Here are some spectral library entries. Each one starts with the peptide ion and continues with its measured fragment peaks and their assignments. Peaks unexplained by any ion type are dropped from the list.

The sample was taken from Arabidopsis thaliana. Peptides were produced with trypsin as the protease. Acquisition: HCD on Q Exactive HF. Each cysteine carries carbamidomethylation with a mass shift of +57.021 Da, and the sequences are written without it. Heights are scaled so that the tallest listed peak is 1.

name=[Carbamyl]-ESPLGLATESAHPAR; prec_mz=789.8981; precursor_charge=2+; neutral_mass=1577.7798
m/z  Abundance  Annotation
173.056  0.073  b1
175.119  0.350  y1
246.156  0.068  y2
268.165  0.445  internal-PLG
339.128  0.108  b3-H2O
343.209  0.512  y3
355.199  0.091  internal-SPLG
357.140  0.074  b3
470.228  0.066  b4
480.270  0.101  y4
527.249  0.127  b5
638.340  0.226  y6
660.361  0.096  y13++
767.379  0.266  y7
868.428  0.697  y8
939.464  1.000  y9
1052.546  0.305  y10
1109.569  0.690  y11
1222.658  0.130  y12
$$$$
Confidence in the match: probable, 85%

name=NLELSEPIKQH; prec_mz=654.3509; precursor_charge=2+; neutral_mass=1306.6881
m/z  Abundance  Annotation
156.077  0.407  y1
183.113  0.247  internal-LS-H2O
183.149  0.125  internal-PI-CO
199.072  0.047  internal-SE-H2O
200.139  1.000  a2
201.123  0.056  internal-LS
211.108  0.219  b2-NH3
211.144  0.107  internal-PI
215.139  0.097  internal-LE-CO
217.082  0.052  internal-SE
228.134  0.747  b2
242.186  0.048  internal-IK
243.134  0.145  internal-LE
257.161  0.040  internal-KQ
266.126  0.095  y2-H2O
267.109  0.177  y2-NH3
284.135  0.082  y2
311.688  0.060  y5++
339.168  0.053  b3-H2O
339.239  0.250  internal-PIK
340.150  0.105  b3-NH3
357.176  0.494  b3
367.200  0.056  y6-H2O++
412.230  0.266  y3
427.218  0.066  internal-LSEP
467.298  0.224  internal-PIKQ
622.367  0.478  y5
733.404  0.085  y6-H2O
838.441  0.193  y7
951.526  0.164  y8
$$$$
Confidence in the match: confident, 99%

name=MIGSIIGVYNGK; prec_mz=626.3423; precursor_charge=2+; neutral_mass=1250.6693
m/z  Abundance  Annotation
129.102  0.305  y1-H2O
130.087  0.043  y1-NH3
136.076  0.503  imm Y
147.112  0.061  y1
157.097  0.062  internal-GV
201.124  0.058  internal-SI
204.136  0.077  y2
217.137  1.000  a2
240.133  0.140  internal-IGS-H2O
245.132  0.168  b2
258.146  0.069  internal-IGS
318.178  0.186  y3
371.175  0.061  b4-H2O
389.189  0.056  b4
481.239  0.289  y4
637.330  0.332  y6
750.414  0.170  y7
1007.552  0.180  y10
$$$$
Confidence in the match: confident, 99%

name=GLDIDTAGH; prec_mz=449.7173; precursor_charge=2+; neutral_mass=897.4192
m/z  Abundance  Annotation
143.118  1.000  a2
156.077  0.779  y1
171.113  0.320  b2
195.088  0.076  y2-H2O
199.071  0.017  internal-DT-H2O
201.123  0.238  internal-LD-CO
213.098  0.339  y2
217.081  0.021  internal-DT
229.119  0.080  internal-LD
284.135  0.113  y3
286.141  0.160  b3
344.143  0.018  internal-DID
385.182  0.116  y4
482.202  0.032  y5-H2O
500.205  0.144  y5
613.298  0.021  y6
710.305  0.021  y7-H2O
728.324  0.068  y7
$$$$
Confidence in the match: confident, 99%

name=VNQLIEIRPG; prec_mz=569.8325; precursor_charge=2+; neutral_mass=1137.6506
m/z  Abundance  Annotation
173.092  0.150  y2
197.092  0.100  b2-NH3
214.119  0.319  b2
243.109  0.180  internal-NQ
325.151  0.266  b3-NH3
329.195  0.138  y3
342.177  0.280  b3
442.279  0.465  y4
684.404  1.000  y6
797.489  0.534  y7
925.550  0.379  y8
$$$$
Confidence in the match: confident, 99%